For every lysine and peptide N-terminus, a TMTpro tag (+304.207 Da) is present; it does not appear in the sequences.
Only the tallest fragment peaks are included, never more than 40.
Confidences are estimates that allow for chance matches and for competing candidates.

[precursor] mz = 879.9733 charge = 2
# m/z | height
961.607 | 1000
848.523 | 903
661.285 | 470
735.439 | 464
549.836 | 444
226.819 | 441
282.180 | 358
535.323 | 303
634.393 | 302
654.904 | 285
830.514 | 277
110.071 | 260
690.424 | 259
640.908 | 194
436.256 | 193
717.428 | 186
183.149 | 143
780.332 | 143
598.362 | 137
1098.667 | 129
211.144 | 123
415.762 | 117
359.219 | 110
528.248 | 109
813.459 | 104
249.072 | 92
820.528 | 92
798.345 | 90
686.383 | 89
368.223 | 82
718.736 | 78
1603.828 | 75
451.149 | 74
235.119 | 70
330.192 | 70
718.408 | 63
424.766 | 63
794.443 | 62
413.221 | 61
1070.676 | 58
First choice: MVVTLIHPIAMDD, probability 99%
Modifications: only the fixed ones; Chemical formula: C72[13C]7H132N16[15N]2O22S2; Precursor error: -3.4 ppm; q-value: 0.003; Measured neutral mass: 1757.932 Da; Specificity: one end was not made by the enzyme
Ion assignments:
imm. H: 110.07
int PI-CO: 183.15
int PI: 211.14
int HP: 235.12
y2: 249.07
int PIA: 282.18
int PIAM: 413.22
b1: 436.26
y4: 451.15
int PIAMD: 528.25
b2: 535.32
b7^2: 549.84
b8^2: 598.36
b3: 634.39
b9^2: 654.90
y6: 661.29
b10^2: 690.42
b4-H2O: 717.43
b4: 735.44
y7-H2O: 780.33
y7: 798.35
b12^2: 813.46
a5: 820.53
b5-H2O: 830.51
b5: 848.52
b6: 961.61
a7: 1070.68
b7: 1098.67

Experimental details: Proteins were digested with trypsin. Instrument: Orbitrap Fusion Lumos.